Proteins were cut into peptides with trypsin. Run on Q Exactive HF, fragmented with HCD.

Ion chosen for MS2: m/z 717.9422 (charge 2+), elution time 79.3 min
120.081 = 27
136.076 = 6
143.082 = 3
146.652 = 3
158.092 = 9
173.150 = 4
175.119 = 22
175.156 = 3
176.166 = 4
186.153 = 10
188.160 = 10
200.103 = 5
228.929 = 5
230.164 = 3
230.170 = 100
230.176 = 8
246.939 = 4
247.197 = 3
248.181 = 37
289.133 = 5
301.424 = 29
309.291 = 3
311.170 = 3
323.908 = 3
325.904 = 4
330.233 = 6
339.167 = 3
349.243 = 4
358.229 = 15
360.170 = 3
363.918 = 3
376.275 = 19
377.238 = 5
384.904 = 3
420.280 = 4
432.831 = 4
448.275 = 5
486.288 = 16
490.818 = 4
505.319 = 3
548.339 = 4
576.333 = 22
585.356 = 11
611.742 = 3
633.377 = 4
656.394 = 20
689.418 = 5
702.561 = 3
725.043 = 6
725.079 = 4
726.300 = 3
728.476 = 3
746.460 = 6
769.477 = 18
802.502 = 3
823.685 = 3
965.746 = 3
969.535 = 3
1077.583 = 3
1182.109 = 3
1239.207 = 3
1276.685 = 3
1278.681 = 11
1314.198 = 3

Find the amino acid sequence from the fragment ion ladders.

Neutral precursor mass: 1433.870 Da, from m/z 717.9422 at charge 2+.

y ions read from the C-terminal end; the starting point is water plus a proton (19.018):
y1 376.275: +357.257 = K(+229.16)
y2 505.319: +129.044 = E
y3 633.377: +128.058 = Q
y4 746.460: +113.083 = L/I
Gap from the last y ion to MH+: 688.42 = unidentified residues

b ladder from the N-terminus, baseline proton = 1.007:
b1 377.238: +376.231 = F with the terminal +229.16
b2 448.275: +71.037 = A
b3 576.333: +128.058 = Q
b4 689.418: +113.085 = L/I
b5 802.502: +113.084 = L/I
Between the last b ion and the whole peptide (MH+ - H2O): 614.36 = unidentified residues

Match: [+229.1629]-FAQLIQEK[+229.1629], calculated mass 1433.865 Da. The mass differences alone cannot distinguish L from I.

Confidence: 0.99
What each peak is:
  230.170 tag ion
  120.081 imm(F)
  576.333 b(3)
  376.275 y(1)
  746.460 y(4)
  689.418 b(4)
  448.275 b(2)
  377.238 b(1)
  633.377 y(3)
  349.243 a(1)
  420.280 a(2)
  548.339 a(3)
  802.502 b(5)
  505.319 y(2)